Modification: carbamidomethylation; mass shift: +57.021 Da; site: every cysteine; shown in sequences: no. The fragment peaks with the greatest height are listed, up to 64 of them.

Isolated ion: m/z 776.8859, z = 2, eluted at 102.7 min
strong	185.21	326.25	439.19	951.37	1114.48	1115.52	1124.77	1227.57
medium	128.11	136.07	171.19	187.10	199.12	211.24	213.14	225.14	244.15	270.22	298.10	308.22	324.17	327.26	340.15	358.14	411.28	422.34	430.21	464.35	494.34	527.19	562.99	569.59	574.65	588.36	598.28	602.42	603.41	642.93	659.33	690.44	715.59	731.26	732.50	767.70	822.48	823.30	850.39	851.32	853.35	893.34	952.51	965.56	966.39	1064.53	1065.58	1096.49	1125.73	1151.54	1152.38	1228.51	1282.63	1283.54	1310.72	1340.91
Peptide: DPLLYEYAGTWPK [0.99]
Formula: C75H105N15O21
Monoisotopic mass: 1551.7609 Da
Precursor error: -2.4 ppm
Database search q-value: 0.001
Residues whose order the peaks leave open: D1-P2, G9-T10, P12-K13
Labelled peaks:
ion	m/z
imm(Y)	136.07
a2	185.21
b2	213.14
y2	244.15
a3	298.10
b3-H2O	308.22
b3	326.25
a4	411.28
y3	430.21
b4	439.19
y5	588.36
b5	602.42
b5+i	603.41
y6	659.33
b6	731.26
p-H2O^2	767.70
y7	822.48
y7+i	823.30
y8	951.37
y8+i	952.51
b8	965.56
y9-H2O	1096.49
y9	1114.48
y9+i	1115.52
y10	1227.57
y10+i	1228.51
y11	1340.91

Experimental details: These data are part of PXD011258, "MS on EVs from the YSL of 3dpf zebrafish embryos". Material from Danio rerio was analysed. Recorded for this sample: material: extracellular vesicles. Cleavage enzyme: trypsin. MS instrument: LTQ Orbitrap | fragmentation: HCD. MS2 resolution: low (0.5 m/z tolerance).